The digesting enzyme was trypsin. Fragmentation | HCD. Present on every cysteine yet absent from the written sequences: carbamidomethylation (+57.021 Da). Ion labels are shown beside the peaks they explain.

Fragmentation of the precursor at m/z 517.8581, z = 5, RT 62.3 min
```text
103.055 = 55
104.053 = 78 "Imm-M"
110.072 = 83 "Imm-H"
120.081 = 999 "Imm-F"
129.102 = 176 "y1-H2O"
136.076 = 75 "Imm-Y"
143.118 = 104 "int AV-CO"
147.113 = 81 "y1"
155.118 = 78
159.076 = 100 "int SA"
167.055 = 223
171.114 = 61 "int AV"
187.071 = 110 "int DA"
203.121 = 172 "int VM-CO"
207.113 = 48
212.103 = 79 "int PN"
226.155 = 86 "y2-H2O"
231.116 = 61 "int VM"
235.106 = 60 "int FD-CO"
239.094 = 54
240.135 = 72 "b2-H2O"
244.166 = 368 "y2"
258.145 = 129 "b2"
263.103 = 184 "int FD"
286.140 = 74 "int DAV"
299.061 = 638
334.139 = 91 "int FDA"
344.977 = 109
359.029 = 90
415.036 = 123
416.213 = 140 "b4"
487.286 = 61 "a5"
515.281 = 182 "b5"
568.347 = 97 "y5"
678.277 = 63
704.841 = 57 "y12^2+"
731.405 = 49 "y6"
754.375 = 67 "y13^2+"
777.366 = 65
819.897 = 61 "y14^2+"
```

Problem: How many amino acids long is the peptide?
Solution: 23 amino acid residues.

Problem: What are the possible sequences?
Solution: KESAVFDAVMVCSGHHVYPNLPK
Est. probability: 0.99